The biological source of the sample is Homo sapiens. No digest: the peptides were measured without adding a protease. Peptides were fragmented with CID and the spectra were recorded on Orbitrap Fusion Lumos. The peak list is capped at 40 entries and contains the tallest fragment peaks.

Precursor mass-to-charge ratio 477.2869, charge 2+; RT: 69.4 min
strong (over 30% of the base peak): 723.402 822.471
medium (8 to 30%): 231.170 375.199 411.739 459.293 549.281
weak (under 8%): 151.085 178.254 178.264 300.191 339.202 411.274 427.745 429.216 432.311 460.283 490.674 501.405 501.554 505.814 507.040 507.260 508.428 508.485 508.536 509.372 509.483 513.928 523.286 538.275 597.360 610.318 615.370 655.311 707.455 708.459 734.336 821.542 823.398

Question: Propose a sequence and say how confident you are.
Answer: LPQPSSIVL
Probability: 99%

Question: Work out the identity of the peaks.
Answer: {"y2": 231.170, "internal SIV": 300.191, "b3": 339.202, "b5": 523.286, "y6-H2O": 597.360, "b6": 610.318, "y6": 615.370, "b7": 723.402, "b8": 822.471}

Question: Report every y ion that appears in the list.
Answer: y2 and y6.

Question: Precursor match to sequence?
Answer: The expected m/z is 477.2869, making the error -0.1 ppm.

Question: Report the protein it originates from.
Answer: Zinc finger CCHC domain-containing protein 8 (ZCCHC8, Q6NZY4), residues 139 to 147.

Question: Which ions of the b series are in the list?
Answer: b3, b5, b6, b7 and b8.